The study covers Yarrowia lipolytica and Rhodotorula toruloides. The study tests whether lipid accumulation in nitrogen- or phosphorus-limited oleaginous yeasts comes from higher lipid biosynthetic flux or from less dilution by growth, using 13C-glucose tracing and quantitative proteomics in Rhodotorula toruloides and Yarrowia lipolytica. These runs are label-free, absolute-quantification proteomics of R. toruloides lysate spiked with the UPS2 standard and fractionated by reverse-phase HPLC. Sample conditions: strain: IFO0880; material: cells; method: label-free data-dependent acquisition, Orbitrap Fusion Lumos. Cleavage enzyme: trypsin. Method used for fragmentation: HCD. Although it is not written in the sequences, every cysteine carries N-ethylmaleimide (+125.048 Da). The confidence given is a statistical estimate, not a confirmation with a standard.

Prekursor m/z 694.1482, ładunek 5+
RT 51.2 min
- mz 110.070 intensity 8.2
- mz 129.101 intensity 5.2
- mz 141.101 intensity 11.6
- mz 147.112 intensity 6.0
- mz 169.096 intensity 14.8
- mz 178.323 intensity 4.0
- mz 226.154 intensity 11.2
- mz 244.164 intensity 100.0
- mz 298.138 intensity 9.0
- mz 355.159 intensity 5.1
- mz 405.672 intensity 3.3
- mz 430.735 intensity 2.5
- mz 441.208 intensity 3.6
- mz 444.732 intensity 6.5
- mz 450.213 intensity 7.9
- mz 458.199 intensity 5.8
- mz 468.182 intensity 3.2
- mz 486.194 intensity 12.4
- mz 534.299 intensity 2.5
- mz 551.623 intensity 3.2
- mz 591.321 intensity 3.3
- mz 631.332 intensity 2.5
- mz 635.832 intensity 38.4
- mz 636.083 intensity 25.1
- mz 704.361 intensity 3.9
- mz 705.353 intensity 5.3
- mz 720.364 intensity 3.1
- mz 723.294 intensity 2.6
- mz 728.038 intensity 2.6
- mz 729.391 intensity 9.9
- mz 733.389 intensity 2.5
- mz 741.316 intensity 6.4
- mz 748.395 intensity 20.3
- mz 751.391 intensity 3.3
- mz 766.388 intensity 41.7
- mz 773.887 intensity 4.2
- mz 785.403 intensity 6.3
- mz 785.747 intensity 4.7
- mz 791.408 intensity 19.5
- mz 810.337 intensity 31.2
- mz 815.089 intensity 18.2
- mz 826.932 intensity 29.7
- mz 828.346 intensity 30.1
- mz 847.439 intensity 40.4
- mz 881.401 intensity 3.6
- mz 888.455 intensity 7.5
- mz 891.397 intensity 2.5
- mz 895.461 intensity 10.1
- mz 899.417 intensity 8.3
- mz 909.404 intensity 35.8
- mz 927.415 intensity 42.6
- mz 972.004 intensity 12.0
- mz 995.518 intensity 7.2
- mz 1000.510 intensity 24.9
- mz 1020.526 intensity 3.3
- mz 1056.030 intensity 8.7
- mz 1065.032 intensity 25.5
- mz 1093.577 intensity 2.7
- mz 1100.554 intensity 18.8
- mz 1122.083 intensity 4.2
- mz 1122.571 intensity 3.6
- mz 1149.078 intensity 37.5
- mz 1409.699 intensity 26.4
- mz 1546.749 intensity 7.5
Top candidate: SSSSHPSASVPAEGPVSLHPSLGRPLTNSEAADPK, probability 90%
Modifications: none; Error: -2.3 ppm; Share of listed intensity explained: 59%; Bonds covered: 13 of 34; Protein match: BY PROTMAP: gi|472587456|gb|EMS24952.1| cytochrome c oxidase copper chaperone [Rhodosporidium toruloides NP11] gi|647398504|emb|CDR42520.1| RHTO0S07e00342g1_1 [Rhodosporidium toruloides] (FGENESH: predicted gene_12.10, A0A0K3CJY1); Measured neutral mass: 3465.705 Da; Specificity: one end was not made by the enzyme; Stretches of unproven order: S1-H5, P6-A8, P15-V16, S17-L18, P20-D33
Assignments: y2 (244.164), b10 (927.415), y25+++ (847.439), b10-H2O (909.404), b9-H2O (810.337), b9 (828.346), y16++ (826.932), y22+++ (748.395), y23+++ (791.408), y24+++ (815.089), int. PA (169.096), b5 (486.194), int. PA-CO (141.101), y2-H2O (226.154), y17++ (895.461), y21+++ (729.391), int. PAE (298.138), a10 (899.417), Imm-H (110.070), y19++ (995.518), b8 (741.316), y1 (147.112), a5 (458.199), y1-H2O (129.101), int. PAEG (355.159), y22++ (1122.083), b9-H2O++ (405.672), y16+++ (551.623), b5-H2O (468.182), y21++ (1093.577), int. PVSLH (534.299)